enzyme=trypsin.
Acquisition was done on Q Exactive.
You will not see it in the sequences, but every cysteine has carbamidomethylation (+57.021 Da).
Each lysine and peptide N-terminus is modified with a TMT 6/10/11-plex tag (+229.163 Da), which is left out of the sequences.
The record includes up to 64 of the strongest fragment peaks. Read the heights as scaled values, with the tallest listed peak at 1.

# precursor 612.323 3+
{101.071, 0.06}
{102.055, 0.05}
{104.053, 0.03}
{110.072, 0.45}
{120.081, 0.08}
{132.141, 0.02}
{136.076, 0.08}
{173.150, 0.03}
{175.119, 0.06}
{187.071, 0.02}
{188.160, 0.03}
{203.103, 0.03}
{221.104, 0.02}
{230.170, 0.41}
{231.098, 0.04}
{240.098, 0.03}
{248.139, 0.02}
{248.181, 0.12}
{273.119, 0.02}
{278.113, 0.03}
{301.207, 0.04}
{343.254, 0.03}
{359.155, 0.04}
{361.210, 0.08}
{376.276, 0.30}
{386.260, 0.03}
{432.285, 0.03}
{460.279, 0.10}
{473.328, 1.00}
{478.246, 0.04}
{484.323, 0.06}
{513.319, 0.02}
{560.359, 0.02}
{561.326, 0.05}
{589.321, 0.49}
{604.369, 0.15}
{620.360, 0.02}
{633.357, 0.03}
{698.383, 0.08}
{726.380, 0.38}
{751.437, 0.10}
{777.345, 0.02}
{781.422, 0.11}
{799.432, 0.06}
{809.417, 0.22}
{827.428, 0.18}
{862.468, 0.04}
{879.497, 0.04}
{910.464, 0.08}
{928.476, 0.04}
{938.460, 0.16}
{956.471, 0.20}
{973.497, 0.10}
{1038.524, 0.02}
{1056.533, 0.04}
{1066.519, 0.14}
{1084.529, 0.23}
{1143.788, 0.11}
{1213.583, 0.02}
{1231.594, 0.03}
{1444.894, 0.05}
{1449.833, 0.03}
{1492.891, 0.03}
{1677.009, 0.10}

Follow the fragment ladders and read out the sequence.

Neutral mass 1833.947 Da (precursor m/z 612.323, 3+).

y series, C-terminal residue first, counted from water plus a proton (19.018):
y1 376.276: +357.258 = K(+229.16)
y2 473.328: +97.052 = P
y3 604.369: +131.041 = M
y4 751.437: +147.068 = F
y5 879.497: +128.060 = Q
Step from the last y ion to MH+: 955.46 = residues not identified by this step

Stepping through the b ions from the N-terminus, beginning from a proton (1.007):
b1 361.210: +360.203 = M with the terminal +229.16
b2 460.279: +99.069 = V
b3 589.321: +129.042 = E
b4 726.380: +137.059 = H
b5 827.428: +101.048 = T
b6 956.471: +129.043 = E
b7 1084.529: +128.058 = Q
b8 1231.594: +147.065 = F
Between the last b ion and the whole peptide (MH+ - H2O): 585.35 = residues not identified by this step

The sequence assigned to this spectrum is MVEHTEQFMPK, and its computed mass is 1833.952 Da.

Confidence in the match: 99%
Explained peaks: y2+ = 473.33, b3+ = 589.32, imm(H) = 110.07, intact tag = 230.17, b4+ = 726.38, y1+ = 376.28, b7+ = 1084.53, b5-H2O+ = 809.42, b6+ = 956.47, b5+ = 827.43, b6-H2O+ = 938.46, y3+ = 604.37, b7-H2O+ = 1066.52, b2+ = 460.28, y4+ = 751.44, a4+ = 698.38, imm(F) = 120.08, b1+ = 361.21, imm(Q) = 101.07, a5+ = 799.43, imm(E) = 102.06, a3+ = 561.33, TE internal = 231.10, y5-NH3+ = 862.47, y5+ = 879.50, a6+ = 928.48, a7+ = 1056.53, TEQ internal = 359.16, b8+ = 1231.59, imm(M) = 104.05, a2+ = 432.29, TE-CO internal = 203.10, b8-H2O+ = 1213.58